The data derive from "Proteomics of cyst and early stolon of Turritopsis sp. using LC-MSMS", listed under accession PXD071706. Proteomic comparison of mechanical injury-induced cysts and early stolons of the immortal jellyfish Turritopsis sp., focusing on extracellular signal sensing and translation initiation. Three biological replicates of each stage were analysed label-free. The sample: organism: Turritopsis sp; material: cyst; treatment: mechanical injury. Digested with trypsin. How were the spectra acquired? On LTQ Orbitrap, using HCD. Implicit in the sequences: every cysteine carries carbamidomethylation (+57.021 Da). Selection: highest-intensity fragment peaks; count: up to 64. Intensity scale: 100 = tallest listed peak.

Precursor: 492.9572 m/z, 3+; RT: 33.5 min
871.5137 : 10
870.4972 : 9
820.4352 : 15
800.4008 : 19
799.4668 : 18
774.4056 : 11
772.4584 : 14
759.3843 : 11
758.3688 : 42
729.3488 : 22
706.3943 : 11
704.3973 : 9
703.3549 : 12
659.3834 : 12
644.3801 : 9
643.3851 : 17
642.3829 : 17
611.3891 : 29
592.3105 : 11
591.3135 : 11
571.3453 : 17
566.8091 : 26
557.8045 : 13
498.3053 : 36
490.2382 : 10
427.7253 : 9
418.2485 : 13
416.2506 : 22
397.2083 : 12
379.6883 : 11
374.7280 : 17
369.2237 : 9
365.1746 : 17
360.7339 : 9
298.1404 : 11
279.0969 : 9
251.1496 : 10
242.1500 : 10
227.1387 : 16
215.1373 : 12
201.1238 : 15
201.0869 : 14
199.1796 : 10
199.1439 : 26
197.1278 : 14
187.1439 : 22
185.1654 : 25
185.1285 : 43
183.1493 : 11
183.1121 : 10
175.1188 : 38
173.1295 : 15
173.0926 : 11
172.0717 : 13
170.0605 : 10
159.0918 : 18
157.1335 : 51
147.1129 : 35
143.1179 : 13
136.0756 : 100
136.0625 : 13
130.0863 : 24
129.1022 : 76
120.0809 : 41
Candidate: RLIDLHSPAEVVK
Confidence: 98%
PTMs: none
Theoretical neutral mass: 1475.8460 Da
Precursor mass error: +2.5 ppm
Bond coverage: 6 of 12
Precursor neutral mass: 1475.850 Da
Residues whose order the peaks leave open: R1-D4, P8-E10
What each peak is: 129.1022 -> y1-H2O, 130.0863 -> y1-NH3, 147.1129 -> y1, 173.1295 -> y3^2, 374.7280 -> b6^2, 418.2485 -> b7^2, 498.3053 -> b4, 557.8045 -> b10-H2O^2, 566.8091 -> b10^2, 611.3891 -> b5, 642.3829 -> y6